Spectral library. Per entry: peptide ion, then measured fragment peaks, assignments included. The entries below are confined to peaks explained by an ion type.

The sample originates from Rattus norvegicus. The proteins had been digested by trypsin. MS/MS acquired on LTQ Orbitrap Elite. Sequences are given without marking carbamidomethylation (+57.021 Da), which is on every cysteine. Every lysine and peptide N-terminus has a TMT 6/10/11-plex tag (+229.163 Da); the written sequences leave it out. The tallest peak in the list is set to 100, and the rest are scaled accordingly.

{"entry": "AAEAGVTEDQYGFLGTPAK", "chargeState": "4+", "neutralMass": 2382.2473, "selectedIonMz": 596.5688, "ions": {"101.071": [7, "immonium Q"],"102.055": [16, "immonium E"],"120.081": [54, "immonium F"],"136.076": [29, "immonium Y"],"203.103": [10, "int. TE-CO"],"221.093": [6, "int. YG"],"230.170": [36, "whole tag"],"231.098": [12, "int. TE"],"244.093": [19, "int. DQ"],"272.687": [56, "y3++"],"342.717": [10, "y5-H2O++"],"346.124": [12, "int. TED"],"368.162": [9, "int. YGF"],"376.276": [49, "y1+"],"447.313": [39, "y2+"],"473.296": [7, "a3+"],"501.286": [31, "b3+"],"544.332": [6, "a4+"],"544.366": [86, "y3+"],"572.324": [30, "b4+"],"629.346": [100, "b5+"],"684.425": [36, "y5-H2O+"],"700.422": [15, "a6+"],"702.435": [23, "y5+"],"728.414": [46, "b6+"],"797.511": [15, "y6-H2O+"]}}
ID confidence: 0.99